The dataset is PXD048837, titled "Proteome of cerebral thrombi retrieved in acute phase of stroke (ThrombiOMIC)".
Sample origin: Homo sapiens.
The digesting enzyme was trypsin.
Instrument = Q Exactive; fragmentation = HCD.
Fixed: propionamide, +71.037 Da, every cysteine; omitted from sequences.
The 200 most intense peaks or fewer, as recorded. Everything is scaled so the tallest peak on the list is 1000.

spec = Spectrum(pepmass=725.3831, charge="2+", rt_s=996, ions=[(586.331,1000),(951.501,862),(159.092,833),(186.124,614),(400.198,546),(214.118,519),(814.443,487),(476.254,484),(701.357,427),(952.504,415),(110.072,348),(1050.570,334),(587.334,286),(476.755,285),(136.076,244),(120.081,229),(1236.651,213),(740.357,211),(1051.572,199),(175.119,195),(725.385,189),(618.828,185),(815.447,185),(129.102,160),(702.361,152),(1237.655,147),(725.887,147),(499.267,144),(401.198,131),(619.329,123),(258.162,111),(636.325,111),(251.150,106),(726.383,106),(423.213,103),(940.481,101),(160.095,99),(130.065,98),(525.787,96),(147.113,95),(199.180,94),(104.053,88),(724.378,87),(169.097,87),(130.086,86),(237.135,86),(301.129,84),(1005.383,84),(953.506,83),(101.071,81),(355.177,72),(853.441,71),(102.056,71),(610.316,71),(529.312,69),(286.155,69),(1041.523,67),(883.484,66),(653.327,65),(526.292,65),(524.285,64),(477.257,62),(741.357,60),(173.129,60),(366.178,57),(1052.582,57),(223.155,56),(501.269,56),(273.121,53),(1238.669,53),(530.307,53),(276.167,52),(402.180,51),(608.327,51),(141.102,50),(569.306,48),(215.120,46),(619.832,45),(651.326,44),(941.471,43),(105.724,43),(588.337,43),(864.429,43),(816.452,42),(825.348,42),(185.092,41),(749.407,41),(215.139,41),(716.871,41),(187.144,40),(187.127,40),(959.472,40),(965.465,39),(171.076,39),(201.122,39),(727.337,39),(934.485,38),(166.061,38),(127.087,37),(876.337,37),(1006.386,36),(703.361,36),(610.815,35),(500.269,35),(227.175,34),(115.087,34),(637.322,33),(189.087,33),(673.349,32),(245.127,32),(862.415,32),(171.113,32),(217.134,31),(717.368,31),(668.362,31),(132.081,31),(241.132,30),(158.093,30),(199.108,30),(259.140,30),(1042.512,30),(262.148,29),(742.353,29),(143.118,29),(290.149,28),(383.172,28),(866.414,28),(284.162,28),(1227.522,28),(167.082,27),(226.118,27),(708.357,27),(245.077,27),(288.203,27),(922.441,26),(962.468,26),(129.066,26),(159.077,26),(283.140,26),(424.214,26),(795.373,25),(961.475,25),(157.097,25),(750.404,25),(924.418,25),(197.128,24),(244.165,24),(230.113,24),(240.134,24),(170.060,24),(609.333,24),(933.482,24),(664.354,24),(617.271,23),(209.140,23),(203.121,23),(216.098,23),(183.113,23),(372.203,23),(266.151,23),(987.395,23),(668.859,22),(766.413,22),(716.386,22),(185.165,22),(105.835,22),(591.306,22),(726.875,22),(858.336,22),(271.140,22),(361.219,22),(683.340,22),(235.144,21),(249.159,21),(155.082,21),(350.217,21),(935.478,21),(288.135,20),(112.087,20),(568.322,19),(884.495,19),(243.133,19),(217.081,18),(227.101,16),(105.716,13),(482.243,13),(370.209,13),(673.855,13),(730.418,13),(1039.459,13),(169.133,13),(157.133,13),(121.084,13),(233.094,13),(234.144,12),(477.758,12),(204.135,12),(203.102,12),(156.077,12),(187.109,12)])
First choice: NVWVHLDGPGVTR [99%]
Modified residues: none | Monoisotopic mass: 1448.7524 Da | Precursor mass error: -0.6 ppm | Explained intensity: 72% | Bond coverage: 10 of 12 | Protein match: Coagulation factor XIII A chain (F13A1, P00488) | Organism: Homo sapiens | Measured neutral mass: 1448.752 Da | Order not shown by the fragments: P9-V11
Ions assigned: {"110.072": "Imm-H", "112.087": "Imm-R-NH3", "127.087": "GP-CO internal", "129.102": "GV-CO internal", "155.082": "GP internal", "157.097": "GV internal", "158.093": "y1-NH3", "159.092": "Imm-W", "160.095": "Imm-W 13C", "173.129": "VT-CO internal", "175.119": "y1", "183.113": "VT-H2O internal", "186.124": "a2", "187.127": "a2 13C", "201.122": "VT internal", "209.140": "VH-CO internal", "214.118": "b2", "215.120": "b2 13C", "223.155": "HL-CO internal", "237.135": "VH internal", "251.150": "HL internal", "258.162": "VW-CO internal", "259.140": "y2-NH3", "276.167": "y2", "286.155": "VW internal", "350.217": "VHL internal", "366.178": "HLD internal", "372.203": "a3", "383.172": "b3-NH3", "400.198": "b3", "401.198": "b3 13C", "423.213": "WVH internal", "424.214": "WVH internal 13C", "476.254": "y9²⁺", "476.755": "y9²⁺ 13C", "477.257": "y9²⁺ 13C2", "477.758": "y9²⁺ 13C3", "482.243": "b4-NH3", "499.267": "b4", "500.269": "b4 13C", "525.787": "y10²⁺", "526.292": "y10²⁺ 13C", "529.312": "y5", "568.322": "y6-H2O", "569.306": "y6-NH3", "586.331": "y6", "587.334": "y6 13C", "588.337": "y6 13C2", "608.327": "a5", "609.333": "a5 13C", "610.316": "y11-NH3²⁺", "610.815": "y11-NH3²⁺ 13C", "618.828": "y11²⁺", "619.329": "y11²⁺ 13C", "619.832": "y11²⁺ 13C2", "636.325": "b5", "668.362": "y12²⁺", "668.859": "y12²⁺ 13C", "683.340": "y7-H2O", "701.357": "y7", "702.361": "y7 13C", "703.361": "y7 13C2", "716.871": "prec-NH3²⁺", "717.368": "prec-NH3²⁺ 13C", "725.385": "prec²⁺", "725.887": "prec²⁺ 13C", "726.383": "prec²⁺ 13C2", "749.407": "b6", "750.404": "b6 13C", "814.443": "y8", "815.447": "y8 13C", "816.452": "y8 13C2", "864.429": "b7", "933.482": "y9-H2O", "951.501": "y9", "952.504": "y9 13C", "953.506": "y9 13C2", "1050.570": "y10", "1051.572": "y10 13C", "1052.582": "y10 13C2", "1236.651": "y11", "1237.655": "y11 13C"}